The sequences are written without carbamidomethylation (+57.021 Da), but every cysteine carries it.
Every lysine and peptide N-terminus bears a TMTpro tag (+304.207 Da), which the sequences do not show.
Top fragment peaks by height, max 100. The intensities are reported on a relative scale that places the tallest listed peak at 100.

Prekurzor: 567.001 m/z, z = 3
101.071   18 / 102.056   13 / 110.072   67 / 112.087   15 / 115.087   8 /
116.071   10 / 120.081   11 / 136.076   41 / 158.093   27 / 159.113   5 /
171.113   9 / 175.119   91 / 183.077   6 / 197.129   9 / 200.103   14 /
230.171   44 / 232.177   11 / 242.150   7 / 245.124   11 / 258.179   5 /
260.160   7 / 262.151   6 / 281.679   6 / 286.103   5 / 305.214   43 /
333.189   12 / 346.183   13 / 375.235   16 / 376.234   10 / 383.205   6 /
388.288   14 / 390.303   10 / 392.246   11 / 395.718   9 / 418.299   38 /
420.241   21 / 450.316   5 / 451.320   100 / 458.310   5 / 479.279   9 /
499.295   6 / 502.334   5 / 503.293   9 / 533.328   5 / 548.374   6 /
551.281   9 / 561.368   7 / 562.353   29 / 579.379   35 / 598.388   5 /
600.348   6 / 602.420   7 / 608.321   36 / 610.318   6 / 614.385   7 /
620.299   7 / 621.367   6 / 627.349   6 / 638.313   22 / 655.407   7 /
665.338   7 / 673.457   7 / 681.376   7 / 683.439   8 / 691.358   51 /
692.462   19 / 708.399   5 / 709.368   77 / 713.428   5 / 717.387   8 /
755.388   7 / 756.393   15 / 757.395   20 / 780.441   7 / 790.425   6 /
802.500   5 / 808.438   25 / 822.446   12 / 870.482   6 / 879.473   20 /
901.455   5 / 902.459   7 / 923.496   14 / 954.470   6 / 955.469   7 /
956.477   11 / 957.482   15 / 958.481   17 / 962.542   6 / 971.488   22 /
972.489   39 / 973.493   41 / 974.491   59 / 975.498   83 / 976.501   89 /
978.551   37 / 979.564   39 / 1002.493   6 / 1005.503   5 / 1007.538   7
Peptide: SSETVAQLQK
ID confidence: near certain, 99%
Calculated mass: 1697.9809 Da; Matched intensity: 29%; Bond coverage: 9 of 9; Stretches of unproven order: none
Peak assignments:
immonium Q: 101.071
immonium E: 102.056
y2-NH3²⁺: 281.679
intact tag: 305.214
b1: 392.246
y1: 451.320
b2: 479.279
y2-H2O: 561.368
y2-NH3: 562.353
y2: 579.379
b3: 608.321
a4: 681.376
b4-H2O: 691.358
y3: 692.462
b4: 709.368
a5: 780.441
b5-H2O: 790.425
b5: 808.438
b6: 879.473
b7: 1007.538

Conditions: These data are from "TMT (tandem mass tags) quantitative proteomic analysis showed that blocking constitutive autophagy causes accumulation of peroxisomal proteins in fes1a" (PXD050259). The sample is from Arabidopsis thaliana. Sample conditions: material: seedlings; medium: MS solid medium. Protein cleavage by trypsin. MS/MS on Q Exactive HF, fragmentation by HCD.